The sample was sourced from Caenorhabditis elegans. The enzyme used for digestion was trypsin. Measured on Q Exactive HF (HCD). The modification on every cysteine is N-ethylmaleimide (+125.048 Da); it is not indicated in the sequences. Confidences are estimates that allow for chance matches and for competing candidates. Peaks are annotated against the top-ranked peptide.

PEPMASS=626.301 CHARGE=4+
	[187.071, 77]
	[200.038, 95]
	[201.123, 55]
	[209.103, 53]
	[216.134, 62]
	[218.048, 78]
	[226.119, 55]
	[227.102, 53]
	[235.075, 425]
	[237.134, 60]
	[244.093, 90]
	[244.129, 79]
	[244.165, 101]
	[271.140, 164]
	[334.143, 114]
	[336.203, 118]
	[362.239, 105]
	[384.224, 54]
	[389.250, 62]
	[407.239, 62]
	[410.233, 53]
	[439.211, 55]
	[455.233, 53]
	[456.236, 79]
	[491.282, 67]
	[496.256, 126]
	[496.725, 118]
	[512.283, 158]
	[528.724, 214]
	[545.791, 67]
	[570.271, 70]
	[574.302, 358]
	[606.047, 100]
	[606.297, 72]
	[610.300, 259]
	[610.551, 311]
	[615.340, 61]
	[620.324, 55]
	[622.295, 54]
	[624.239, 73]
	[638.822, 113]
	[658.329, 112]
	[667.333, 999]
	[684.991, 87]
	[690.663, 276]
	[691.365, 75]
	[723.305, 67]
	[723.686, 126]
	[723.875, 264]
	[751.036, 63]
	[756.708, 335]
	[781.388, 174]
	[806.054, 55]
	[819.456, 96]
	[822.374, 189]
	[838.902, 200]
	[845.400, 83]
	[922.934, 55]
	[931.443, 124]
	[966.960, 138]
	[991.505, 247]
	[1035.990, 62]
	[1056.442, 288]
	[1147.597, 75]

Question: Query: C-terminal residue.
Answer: K = lysine.

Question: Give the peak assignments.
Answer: internal GE at 187.071 | internal HA at 209.103 | internal SK at 216.134 | b2 at 235.075 | internal VH at 237.134 | internal QD at 244.093 | internal DK at 244.129 | b3 at 334.143 | internal VVH at 336.203 | y3 at 362.239 | internal VVHA at 407.239 | y7^2 at 410.233 | y4 at 491.282 | y9^2 at 496.256 | b10^2 at 528.724 | y10^2 at 545.791 | b5 at 570.271 | y11^2 at 574.302 | precursor-64^4 at 610.300 | precursor-64^4 isotope at 610.551 | y5 at 620.324 | y12^2 at 638.822 | y13-18^2 at 658.329 | y13^2 at 667.333 | y20^3 at 690.663 | y6 at 691.365 | y21^3 at 723.686 | y14^2 at 723.875 | y22^3 at 756.708 | y15^2 at 781.388 | y7 at 819.456 | y16^2 at 838.902 | y18-17^2 at 922.934 | y18^2 at 931.443 | y19^2 at 966.960 | y9 at 991.505 | b10 at 1056.442 | y11 at 1147.597

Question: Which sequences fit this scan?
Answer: SM[Oxidation]VVHAGQDDLGEGVGDKAEESKK - very high, 99%

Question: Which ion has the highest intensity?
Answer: m/z 667.333 is identified as y13^2, representing the last 13 residues (GEGVGDKAEESKK), charge 2+.

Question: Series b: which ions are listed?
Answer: b2, b3, b5 and b10.

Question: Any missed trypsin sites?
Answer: n = 2; after K18 and K23.